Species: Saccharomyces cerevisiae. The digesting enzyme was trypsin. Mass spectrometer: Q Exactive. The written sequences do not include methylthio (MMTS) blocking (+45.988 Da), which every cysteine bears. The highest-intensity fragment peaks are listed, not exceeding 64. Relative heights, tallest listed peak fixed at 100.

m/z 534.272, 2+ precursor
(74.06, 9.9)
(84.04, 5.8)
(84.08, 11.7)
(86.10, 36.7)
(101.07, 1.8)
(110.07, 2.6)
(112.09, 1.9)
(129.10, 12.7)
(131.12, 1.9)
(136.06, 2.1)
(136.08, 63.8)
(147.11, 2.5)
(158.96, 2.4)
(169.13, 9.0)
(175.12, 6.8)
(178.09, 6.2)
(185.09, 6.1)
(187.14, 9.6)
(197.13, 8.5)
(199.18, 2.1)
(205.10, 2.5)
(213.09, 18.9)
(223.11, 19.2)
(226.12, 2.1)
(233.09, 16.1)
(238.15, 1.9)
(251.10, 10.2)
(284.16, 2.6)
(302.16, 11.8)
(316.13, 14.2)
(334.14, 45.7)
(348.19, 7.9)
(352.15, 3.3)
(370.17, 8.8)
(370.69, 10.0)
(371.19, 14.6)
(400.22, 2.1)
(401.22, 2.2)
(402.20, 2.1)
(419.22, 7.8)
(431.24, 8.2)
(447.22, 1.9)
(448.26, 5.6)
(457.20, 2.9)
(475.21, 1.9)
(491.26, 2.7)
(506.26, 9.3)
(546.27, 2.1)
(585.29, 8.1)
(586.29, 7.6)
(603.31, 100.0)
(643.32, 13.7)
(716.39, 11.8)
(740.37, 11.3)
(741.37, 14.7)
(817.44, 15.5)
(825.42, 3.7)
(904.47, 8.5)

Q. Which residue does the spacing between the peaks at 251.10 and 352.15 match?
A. Difference 101.05, in line with threonine (T) (residue mass 101.05).

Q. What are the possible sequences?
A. YSTLPSANSK
Match probability: 0.99

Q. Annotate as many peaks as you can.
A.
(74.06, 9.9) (imm(T))
(84.04, 5.8) (none)
(84.08, 11.7) (imm(K-NH3))
(86.10, 36.7) (imm(L/I))
(101.07, 1.8) (none)
(110.07, 2.6) (none)
(112.09, 1.9) (none)
(129.10, 12.7) (y1-H2O)
(131.12, 1.9) (none)
(136.06, 2.1) (none)
(136.08, 63.8) (imm(Y))
(147.11, 2.5) (y1)
(158.96, 2.4) (none)
(169.13, 9.0) (none)
(175.12, 6.8) (none)
(178.09, 6.2) (none)
(185.09, 6.1) (PS internal)
(187.14, 9.6) (none)
(197.13, 8.5) (none)
(199.18, 2.1) (none)
(205.10, 2.5) (none)
(213.09, 18.9) (none)
(223.11, 19.2) (a2)
(226.12, 2.1) (none)
(233.09, 16.1) (b2-H2O)
(238.15, 1.9) (none)
(251.10, 10.2) (b2)
(284.16, 2.6) (none)
(302.16, 11.8) (y6++)
(316.13, 14.2) (none)
(334.14, 45.7) (b3-H2O)
(348.19, 7.9) (y3)
(352.15, 3.3) (b3)
(370.17, 8.8) (PSAN internal)
(370.69, 10.0) (none)
(371.19, 14.6) (none)
(400.22, 2.1) (y8-H2O++)
(401.22, 2.2) (y4-H2O)
(402.20, 2.1) (y4-NH3)
(419.22, 7.8) (y4)
(431.24, 8.2) (none)
(447.22, 1.9) (b4-H2O)
(448.26, 5.6) (none)
(457.20, 2.9) (PSANS internal)
(475.21, 1.9) (none)
(491.26, 2.7) (none)
(506.26, 9.3) (y5)
(546.27, 2.1) (none)
(585.29, 8.1) (y6-H2O)
(586.29, 7.6) (y6-NH3)
(603.31, 100.0) (y6)
(643.32, 13.7) (none)
(716.39, 11.8) (y7)
(740.37, 11.3) (none)
(741.37, 14.7) (none)
(817.44, 15.5) (y8)
(825.42, 3.7) (none)
(904.47, 8.5) (y9)

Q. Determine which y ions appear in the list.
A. y1, y3, y4, y5, y6, y7, y8 and y9.

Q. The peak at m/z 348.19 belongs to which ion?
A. The identity of the m/z 348.19 peak is y3: the last 3 residues (NSK), charge 1+.